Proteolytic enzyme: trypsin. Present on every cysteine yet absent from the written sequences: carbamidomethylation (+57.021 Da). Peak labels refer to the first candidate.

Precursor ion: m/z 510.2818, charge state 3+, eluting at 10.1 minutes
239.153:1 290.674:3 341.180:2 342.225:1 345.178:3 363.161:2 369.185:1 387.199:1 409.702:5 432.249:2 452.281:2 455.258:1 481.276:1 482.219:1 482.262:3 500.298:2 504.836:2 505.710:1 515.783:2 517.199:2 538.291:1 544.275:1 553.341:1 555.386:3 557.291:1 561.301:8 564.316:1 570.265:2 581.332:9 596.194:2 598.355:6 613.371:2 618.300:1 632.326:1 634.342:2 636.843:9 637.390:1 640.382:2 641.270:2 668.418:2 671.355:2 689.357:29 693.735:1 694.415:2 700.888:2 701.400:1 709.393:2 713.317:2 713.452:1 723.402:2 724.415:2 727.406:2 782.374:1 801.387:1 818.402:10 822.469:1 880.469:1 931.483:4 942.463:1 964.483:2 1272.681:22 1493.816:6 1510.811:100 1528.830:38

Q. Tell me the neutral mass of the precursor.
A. Multiplying (m/z − 1.00728) by 3 gives a neutral mass of 1527.824 Da.

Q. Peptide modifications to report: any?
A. Negative.

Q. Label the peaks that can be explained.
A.
432.249: y3 +EKR
561.301: y4 +E
632.326: y5 +A
689.357: y6 +G
345.178: y6(2+)
818.402: y7 +E
409.702: y7(2+)
931.483: y8 +L
515.783: y9(2+) +V
1272.681: y11 +EI
636.843: y11(2+)
700.888: y12(2+) +K
598.355: b5
544.275: y4-NH3
671.355: y6-H2O
801.387: y7-NH3
239.153: b2-H2O
481.276: b4-H2O
482.262: b4-NH3
581.332: b5-NH3
290.674: b5-H2O(2+)
694.415: b6-NH3
822.469: b7-H2O
880.469: b8-NH3
1528.830: prec

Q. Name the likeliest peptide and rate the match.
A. QKEIVLEGAEEKR - very strong

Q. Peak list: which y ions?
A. y3, y4, y5, y6, y7, y8, y9, y11 and y12.